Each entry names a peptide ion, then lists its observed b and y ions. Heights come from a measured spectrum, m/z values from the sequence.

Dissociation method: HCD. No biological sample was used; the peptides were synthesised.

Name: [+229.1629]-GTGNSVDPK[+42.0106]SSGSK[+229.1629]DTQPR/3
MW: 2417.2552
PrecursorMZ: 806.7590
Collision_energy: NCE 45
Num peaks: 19
175.12 21 y1
272.17 39 y2
287.19 22 b1
388.24 17 b2
400.23 7 y3
445.26 14 b3
501.28 100 y4
559.30 52 b4
602.83 4 y9++
616.30 7 y5
646.34 51 b5
731.40 5 y11++
745.40 17 b6
779.92 32 y12++
860.43 78 b7
1117.62 6 y8
1204.65 7 y9
1291.68 11 y10
1558.84 7 y12

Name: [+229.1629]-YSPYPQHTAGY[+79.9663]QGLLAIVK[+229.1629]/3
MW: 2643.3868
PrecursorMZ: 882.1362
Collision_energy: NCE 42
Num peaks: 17
376.28 100 y1
393.23 37 b1
475.34 55 y2
480.27 62 b2
551.78 12 b7++
588.43 27 y3
602.30 9 b8++
659.47 40 y4
666.33 11 b10++
740.38 92 b4
772.55 17 y5
787.85 7 b11++
880.39 9 b13++
942.65 8 y7
965.49 42 b6
1102.55 9 b7
1542.85 5 y12

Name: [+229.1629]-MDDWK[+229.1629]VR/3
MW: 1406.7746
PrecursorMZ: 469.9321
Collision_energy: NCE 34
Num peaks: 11
175.12 22 y1
274.19 2 y2
316.23 1 y3++
361.21 2 b1
409.27 100 y4++
466.78 29 y5++
476.24 14 b2
524.29 2 y6++
567.80 19 b5++
591.26 23 b3
617.34 9 b6++

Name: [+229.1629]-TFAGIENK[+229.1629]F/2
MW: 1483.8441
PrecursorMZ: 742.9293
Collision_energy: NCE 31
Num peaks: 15
331.22 83 b1
478.29 62 b2
523.34 27 y2
549.32 71 b3
606.34 52 b4
637.39 66 y3
660.39 86 b8++
719.43 53 b5
766.43 75 y4
848.47 62 b6
879.51 19 y5
936.54 100 y6
962.51 26 b7
1007.57 67 y7
1154.64 71 y8

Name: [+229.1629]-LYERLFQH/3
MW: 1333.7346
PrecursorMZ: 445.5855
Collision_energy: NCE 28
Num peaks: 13
156.08 55 y1
343.25 1 b1
396.23 11 b4++
431.20 2 y3
452.78 16 b5++
506.32 2 b2
526.31 36 b6++
544.29 2 y4
590.34 100 b7++
635.36 2 b3
791.46 2 b4
904.55 4 b5
1051.61 6 b6

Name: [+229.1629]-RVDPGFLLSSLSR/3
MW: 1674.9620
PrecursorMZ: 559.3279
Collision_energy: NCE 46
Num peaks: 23
175.12 11 y1
193.64 18 b1++
243.17 2 b2++
262.15 3 y2
300.69 100 b3++
349.21 1 b4++
375.24 2 y3
377.72 5 b5++
386.27 4 b1
388.24 1 y7++
451.26 7 b6++
462.27 4 y4
485.34 2 b2
507.80 5 b7++
549.30 14 y5
564.34 1 b8++
600.37 12 b3
662.38 9 y6
754.44 3 b5
775.47 3 y7
901.51 3 b6
979.56 1 y9
1076.61 7 y10

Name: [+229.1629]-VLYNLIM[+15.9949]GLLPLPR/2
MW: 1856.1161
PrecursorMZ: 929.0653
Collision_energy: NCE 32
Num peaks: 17
272.17 25 y2
329.24 100 b1
442.32 58 b2
482.31 42 y4
595.39 17 y5
605.39 33 b3
719.43 33 b4
765.50 25 y7
832.51 42 b5
912.53 8 y8
945.60 33 b6
1025.62 17 y9
1252.74 17 y11
1262.74 17 b9
1375.82 25 b10
1415.81 25 y12
1528.89 33 y13

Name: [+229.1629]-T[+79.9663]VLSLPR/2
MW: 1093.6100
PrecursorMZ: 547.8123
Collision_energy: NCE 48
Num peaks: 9
175.12 83 y1
272.17 100 y2
385.26 18 y3
411.18 21 b1
472.29 50 y4
510.25 5 b2
585.37 50 y5
623.34 4 b3
684.44 23 y6